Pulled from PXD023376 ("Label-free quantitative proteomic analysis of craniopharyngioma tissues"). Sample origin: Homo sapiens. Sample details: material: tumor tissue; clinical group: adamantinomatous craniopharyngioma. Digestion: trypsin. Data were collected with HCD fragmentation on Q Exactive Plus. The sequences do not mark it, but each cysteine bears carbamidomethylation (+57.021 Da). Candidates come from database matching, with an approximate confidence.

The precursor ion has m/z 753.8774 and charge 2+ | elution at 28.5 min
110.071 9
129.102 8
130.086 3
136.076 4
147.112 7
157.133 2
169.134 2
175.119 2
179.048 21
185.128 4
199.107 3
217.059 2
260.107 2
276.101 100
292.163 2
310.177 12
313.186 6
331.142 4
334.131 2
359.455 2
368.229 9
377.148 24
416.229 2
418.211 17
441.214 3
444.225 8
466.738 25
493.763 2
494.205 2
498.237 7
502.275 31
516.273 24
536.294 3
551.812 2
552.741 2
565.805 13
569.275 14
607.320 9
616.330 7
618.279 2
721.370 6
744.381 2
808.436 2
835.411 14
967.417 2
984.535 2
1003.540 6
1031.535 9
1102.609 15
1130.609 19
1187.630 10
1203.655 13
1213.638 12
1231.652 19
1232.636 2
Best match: RELHGQNPVVTPC [99%]
Precursor mass error: -0.4 ppm
Species: Homo sapiens
Neutral mass: 1505.740 Da
Residues the ladder does not order: R1-H4, G5-Q6
Peak identities: 110.071: imm(H); 179.048: y1; 199.107: TP internal; 276.101: y2; 377.148: y3; 418.211: b7^2; 466.738: b8^2; 516.273: b9^2; 536.294: b4; 565.805: b10^2; 607.320: b11-H2O^2; 616.330: b11^2; 721.370: b6; 835.411: b7; 1003.540: a9; 1031.535: b9; 1102.609: a10; 1130.609: b10; 1203.655: a11; 1213.638: b11-H2O; 1231.652: b11